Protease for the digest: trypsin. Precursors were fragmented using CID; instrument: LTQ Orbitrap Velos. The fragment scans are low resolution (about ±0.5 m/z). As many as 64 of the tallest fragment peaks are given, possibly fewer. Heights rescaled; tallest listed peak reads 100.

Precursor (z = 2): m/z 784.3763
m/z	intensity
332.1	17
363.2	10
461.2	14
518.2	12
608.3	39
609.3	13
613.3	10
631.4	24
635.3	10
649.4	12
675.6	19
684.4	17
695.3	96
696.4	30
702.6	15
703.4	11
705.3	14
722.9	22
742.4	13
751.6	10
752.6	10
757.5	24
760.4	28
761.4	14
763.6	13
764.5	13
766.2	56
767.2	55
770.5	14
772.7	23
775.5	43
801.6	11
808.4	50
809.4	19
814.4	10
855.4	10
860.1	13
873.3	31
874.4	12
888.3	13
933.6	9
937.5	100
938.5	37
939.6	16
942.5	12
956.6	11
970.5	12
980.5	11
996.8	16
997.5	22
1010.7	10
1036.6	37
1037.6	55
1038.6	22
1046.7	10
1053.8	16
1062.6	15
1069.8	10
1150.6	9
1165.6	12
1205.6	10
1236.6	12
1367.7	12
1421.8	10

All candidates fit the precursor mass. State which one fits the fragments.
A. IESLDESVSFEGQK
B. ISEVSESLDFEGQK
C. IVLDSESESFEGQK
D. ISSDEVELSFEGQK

D, sequence ISSDEVELSFEGQK.

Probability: 0.99
Matched peaks: 332.1 [y3], 461.2 [y4], 608.3 [y5], 609.3 [y5 isotope], 613.3 [b6-H2O], 631.4 [b6], 684.4 [y12++], 695.3 [y6], 696.4 [y6 isotope], 742.4 [b7-H2O], 760.4 [b7], 761.4 [b7 isotope], 775.5 [precursor-H2O++], 808.4 [y7], 809.4 [y7 isotope], 855.4 [b8-H2O], 873.3 [b8], 874.4 [b8 isotope], 937.5 [y8], 938.5 [y8 isotope], 942.5 [b9-H2O], 1036.6 [y9], 1165.6 [y10], 1236.6 [b11], 1367.7 [y12], 1421.8 [b13]